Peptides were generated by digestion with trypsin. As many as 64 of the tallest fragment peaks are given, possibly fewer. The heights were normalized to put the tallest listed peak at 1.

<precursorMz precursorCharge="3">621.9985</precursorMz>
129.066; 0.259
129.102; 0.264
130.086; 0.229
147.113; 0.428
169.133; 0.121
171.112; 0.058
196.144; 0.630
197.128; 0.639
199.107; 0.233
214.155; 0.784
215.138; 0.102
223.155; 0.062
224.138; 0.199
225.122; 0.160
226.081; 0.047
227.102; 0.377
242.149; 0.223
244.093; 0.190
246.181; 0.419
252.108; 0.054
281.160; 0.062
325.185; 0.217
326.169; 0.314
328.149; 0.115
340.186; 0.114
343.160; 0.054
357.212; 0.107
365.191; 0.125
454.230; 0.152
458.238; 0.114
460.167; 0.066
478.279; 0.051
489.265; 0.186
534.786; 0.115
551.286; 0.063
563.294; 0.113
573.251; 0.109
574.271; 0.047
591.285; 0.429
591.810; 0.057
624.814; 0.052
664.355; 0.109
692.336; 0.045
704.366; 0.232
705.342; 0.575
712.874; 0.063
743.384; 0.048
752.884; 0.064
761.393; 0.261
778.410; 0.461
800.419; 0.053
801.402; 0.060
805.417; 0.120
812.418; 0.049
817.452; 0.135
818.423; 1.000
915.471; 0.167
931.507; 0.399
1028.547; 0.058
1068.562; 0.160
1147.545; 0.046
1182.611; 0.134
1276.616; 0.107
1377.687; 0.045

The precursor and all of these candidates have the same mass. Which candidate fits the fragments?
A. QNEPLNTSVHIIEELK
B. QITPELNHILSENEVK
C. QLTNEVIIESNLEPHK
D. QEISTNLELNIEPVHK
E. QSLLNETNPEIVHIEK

Answer: B, QITPELNHILSENEVK.

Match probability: 0.99
Explained peaks:
ion	m/z
y1-18	129.102
y1-17	130.086
y1	147.113
int. TP-28	171.112
int. IT-18	197.128
int. TP	199.107
a2	214.155
int. IT	215.138
b2-18	224.138
b2-17	225.122
int. EN-18	226.081
int. PE	227.102
b2	242.149
int. EN	244.093
y2	246.181
int. NH	252.108
b3-18	325.185
b3-17	326.169
int. TPE	328.149
int. PEL	340.186
int. NEV	343.160
y3-18	357.212
int. LNH	365.191
int. PELN	454.230
b8-18(2+)	458.238
int. SENE	460.167
int. LNHI	478.279
y4	489.265
y9(2+)	534.786
b5-18	551.286
int. PELNH	591.285
y10(2+)	591.810
y12-17(2+)	704.366
y6	705.342
y12(2+)	712.874
y13-17(2+)	752.884
y13(2+)	761.393
b7-18	778.410
y7-18	800.419
y7-17	801.402
y7	818.423
b8-18	915.471
y8	931.507
b9-18	1028.547
y9	1068.562
y10	1182.611